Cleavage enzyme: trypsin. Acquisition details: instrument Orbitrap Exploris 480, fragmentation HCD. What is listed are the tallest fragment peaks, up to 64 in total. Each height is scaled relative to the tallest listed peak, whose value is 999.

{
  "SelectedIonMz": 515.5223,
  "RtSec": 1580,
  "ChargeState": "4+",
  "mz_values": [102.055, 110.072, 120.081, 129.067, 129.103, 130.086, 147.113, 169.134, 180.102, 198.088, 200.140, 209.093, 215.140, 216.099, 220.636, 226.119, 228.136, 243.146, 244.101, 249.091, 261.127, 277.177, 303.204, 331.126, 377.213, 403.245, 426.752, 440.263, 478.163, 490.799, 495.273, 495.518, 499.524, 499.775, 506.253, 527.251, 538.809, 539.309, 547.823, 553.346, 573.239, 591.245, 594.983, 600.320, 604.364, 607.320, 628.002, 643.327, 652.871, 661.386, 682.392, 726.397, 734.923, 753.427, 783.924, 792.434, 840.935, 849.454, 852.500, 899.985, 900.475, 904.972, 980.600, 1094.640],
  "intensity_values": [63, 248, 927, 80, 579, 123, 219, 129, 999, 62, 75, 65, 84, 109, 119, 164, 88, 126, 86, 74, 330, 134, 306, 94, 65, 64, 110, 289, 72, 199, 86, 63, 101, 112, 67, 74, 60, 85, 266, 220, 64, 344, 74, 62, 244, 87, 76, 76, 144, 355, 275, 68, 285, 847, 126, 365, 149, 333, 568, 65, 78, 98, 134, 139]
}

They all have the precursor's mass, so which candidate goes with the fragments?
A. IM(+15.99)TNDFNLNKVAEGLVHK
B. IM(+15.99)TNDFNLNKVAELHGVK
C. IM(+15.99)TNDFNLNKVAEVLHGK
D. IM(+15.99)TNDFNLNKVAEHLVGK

Candidate B, IM(+15.99)TNDFNLNKVAELHGVK. Matched ions (b and y): 23 for A, 26 for B, 23 for C and 24 for D.

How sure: 0.99
Annotation:
m/z 102.055: Imm-E
m/z 110.072: Imm-H
m/z 120.081: Imm-F
m/z 129.103: y1-H2O
m/z 130.086: y1-NH3
m/z 147.113: y1
m/z 198.088: internal-TN-H2O
m/z 216.099: internal-TN
m/z 220.636: y4++
m/z 228.136: y6+++
m/z 243.146: internal-NK
m/z 249.091: internal-M(+15.99)T
m/z 261.127: b2
m/z 277.177: y5++
m/z 303.204: y3
m/z 331.126: internal-TND
m/z 377.213: y7++
m/z 403.245: y11+++
m/z 426.752: y8++
m/z 440.263: y4
m/z 478.163: internal-M(+15.99)TND
m/z 490.799: y9++
m/z 499.524: parent-CH4SO++++
m/z 499.775: parent-CH4SO++++ iso1
m/z 527.251: b5-CH4SO
m/z 538.809: y10-H2O++
m/z 539.309: y10-NH3++
m/z 547.823: y10++
m/z 553.346: y5
m/z 573.239: b5-H2O
m/z 591.245: b5
m/z 600.320: y16+++
m/z 604.364: y11++
m/z 652.871: y12-NH3++
m/z 661.386: y12++
m/z 682.392: y6
m/z 726.397: y13-NH3++
m/z 734.923: y13++
m/z 753.427: y7
m/z 783.924: y14-NH3++
m/z 792.434: y14++
m/z 840.935: y15-NH3++
m/z 849.454: y15++
m/z 852.500: y8
m/z 899.985: y16++
m/z 980.600: y9
m/z 1094.640: y10